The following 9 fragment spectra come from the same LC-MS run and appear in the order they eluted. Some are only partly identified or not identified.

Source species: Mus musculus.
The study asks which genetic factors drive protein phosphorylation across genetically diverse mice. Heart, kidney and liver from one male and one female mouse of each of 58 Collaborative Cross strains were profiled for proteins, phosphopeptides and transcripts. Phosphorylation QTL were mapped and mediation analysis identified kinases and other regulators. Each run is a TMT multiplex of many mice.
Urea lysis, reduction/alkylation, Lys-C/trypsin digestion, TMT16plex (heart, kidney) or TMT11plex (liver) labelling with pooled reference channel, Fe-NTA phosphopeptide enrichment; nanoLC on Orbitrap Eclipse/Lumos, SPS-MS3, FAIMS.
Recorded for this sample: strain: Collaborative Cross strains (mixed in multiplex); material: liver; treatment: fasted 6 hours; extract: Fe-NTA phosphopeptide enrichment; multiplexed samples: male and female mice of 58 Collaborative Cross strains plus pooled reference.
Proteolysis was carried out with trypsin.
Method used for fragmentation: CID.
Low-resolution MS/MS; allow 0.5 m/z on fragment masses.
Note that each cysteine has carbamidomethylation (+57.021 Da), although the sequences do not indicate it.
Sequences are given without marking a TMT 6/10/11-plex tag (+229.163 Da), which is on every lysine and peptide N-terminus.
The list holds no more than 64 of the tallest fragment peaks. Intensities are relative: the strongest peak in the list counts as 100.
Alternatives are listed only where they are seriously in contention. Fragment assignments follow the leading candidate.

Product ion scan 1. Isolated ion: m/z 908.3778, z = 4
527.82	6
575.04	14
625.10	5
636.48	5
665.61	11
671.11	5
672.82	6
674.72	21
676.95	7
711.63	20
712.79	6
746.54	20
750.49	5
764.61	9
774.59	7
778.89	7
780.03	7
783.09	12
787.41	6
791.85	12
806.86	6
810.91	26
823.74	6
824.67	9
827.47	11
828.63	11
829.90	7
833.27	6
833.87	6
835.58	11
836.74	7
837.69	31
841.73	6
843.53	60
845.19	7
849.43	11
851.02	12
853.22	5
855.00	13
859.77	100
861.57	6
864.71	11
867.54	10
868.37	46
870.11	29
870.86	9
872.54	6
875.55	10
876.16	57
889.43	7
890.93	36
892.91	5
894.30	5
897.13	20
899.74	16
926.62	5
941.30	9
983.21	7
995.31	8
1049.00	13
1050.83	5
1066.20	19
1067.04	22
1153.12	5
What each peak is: no ion series assigned
Rank 1: unidentified

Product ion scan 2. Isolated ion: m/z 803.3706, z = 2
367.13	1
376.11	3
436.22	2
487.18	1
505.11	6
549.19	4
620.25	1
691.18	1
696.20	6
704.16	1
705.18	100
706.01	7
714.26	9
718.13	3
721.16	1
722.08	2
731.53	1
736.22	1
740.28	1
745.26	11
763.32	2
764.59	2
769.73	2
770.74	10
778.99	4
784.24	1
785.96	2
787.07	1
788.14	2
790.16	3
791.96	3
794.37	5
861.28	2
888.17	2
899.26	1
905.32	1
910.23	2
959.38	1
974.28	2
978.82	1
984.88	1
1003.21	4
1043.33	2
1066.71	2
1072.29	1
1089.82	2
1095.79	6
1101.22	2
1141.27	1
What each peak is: 376.11 [y_1 +K] | 505.11 [y_2 +E] | 718.13 [b_4] | 790.16 [y_5-H3PO4] | 861.28 [y_6-H3PO4] | 436.22 [b_2-H3PO4] | 549.19 [b_3-H3PO4] | 1003.21 [b_7-H3PO4] | 794.37 [p-H2O^2]
Rank 1: HS[+79.9663]LAS[+79.9663]TDEK (90%) / HS[+79.9663]LAST[+79.9663]DEK (10%)
The peaks do not settle the modification site.
Precursor mass error: +0.8 ppm | Protein match: Prolow-density lipoprotein receptor-related protein 1 (Lrp1, Q91ZX7)

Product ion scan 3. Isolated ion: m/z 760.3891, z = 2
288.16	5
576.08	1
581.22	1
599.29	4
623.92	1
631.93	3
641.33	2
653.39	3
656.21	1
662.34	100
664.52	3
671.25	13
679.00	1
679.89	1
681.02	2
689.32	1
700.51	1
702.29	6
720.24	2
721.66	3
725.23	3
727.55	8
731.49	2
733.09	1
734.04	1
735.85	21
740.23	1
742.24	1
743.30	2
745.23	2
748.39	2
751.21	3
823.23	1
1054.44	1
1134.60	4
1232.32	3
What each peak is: 288.16 [y_2 +IR] | 671.25 [b_4] | 1232.32 [b_9] | 653.39 [b_4-H2O] | 1134.60 [b_9-H3PO4]
Rank 1: EIQAPAPT[+79.9663]DIR (50%)

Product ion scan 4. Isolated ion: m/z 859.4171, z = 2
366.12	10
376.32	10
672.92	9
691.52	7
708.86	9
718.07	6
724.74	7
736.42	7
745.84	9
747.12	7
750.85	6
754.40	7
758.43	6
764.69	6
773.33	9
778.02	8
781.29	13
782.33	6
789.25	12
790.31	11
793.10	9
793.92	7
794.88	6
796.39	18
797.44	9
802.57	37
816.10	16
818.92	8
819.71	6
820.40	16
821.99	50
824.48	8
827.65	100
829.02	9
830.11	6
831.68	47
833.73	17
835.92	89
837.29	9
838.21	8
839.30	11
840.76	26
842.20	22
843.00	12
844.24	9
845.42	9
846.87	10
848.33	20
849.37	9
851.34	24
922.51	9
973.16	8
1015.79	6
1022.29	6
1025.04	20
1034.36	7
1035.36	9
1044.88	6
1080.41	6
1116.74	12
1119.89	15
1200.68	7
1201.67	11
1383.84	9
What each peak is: no ion series assigned
Rank 1: no reliable match

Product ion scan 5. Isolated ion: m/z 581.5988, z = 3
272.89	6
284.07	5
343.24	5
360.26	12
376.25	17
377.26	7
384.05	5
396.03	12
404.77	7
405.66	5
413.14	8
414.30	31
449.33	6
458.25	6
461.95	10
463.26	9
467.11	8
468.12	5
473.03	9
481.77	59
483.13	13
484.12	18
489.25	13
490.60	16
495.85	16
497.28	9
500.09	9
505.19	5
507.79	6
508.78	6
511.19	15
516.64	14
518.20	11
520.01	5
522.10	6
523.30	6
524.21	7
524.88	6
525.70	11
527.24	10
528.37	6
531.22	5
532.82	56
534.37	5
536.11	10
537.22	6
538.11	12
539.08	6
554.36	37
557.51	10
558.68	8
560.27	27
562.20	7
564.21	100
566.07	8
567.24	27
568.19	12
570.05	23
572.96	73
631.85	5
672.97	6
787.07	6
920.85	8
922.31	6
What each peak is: no ion series assigned
Rank 1: unknown

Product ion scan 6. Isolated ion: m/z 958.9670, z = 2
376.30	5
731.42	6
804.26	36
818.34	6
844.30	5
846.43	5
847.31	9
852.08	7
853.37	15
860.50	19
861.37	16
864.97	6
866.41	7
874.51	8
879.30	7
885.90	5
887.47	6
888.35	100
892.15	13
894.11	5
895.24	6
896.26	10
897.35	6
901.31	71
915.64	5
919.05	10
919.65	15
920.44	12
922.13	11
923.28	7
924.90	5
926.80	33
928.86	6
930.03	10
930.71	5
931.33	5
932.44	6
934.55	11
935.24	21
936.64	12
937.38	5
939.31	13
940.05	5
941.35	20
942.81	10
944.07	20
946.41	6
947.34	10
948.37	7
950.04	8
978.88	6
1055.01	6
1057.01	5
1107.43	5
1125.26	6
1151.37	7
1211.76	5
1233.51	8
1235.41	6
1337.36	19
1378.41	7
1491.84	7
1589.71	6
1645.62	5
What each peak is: no ion series assigned
Rank 1: none found

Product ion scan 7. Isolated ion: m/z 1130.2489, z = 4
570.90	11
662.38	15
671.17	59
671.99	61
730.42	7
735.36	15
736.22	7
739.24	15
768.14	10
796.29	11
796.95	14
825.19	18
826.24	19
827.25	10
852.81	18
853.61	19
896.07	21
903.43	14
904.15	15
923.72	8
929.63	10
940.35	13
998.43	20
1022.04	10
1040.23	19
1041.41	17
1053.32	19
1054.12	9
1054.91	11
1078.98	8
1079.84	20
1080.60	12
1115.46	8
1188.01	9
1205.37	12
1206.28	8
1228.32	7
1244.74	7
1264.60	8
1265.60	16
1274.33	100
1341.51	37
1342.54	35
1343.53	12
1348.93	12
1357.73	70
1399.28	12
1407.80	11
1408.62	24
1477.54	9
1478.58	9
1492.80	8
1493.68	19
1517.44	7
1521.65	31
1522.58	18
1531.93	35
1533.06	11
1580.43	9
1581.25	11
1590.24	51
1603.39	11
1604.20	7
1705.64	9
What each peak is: no ion series assigned
Rank 1: unassigned

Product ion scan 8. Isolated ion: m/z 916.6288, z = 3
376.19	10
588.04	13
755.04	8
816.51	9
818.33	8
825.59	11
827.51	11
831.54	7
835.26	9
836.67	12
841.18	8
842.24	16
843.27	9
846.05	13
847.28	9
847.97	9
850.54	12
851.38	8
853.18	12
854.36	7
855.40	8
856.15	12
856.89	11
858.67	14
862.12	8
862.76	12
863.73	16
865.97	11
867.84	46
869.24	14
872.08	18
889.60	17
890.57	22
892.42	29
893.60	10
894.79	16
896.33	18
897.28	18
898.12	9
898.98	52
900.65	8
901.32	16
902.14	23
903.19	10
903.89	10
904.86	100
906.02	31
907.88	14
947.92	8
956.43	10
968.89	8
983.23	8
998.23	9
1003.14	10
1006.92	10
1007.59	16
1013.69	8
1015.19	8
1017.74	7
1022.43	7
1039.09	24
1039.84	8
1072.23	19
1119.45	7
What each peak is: no ion series assigned
Rank 1: no reliable match

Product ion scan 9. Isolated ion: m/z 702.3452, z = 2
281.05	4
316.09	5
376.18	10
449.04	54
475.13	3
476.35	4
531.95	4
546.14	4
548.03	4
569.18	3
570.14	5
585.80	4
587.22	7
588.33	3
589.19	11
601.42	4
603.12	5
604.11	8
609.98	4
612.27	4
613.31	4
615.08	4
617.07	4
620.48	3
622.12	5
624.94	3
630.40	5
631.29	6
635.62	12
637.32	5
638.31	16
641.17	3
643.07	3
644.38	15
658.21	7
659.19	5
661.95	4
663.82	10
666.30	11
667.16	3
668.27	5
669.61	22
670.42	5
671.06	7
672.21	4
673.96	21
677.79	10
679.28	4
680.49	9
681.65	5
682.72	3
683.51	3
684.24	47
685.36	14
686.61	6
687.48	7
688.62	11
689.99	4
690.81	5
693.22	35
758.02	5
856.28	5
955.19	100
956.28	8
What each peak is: no ion series assigned
Rank 1: not identified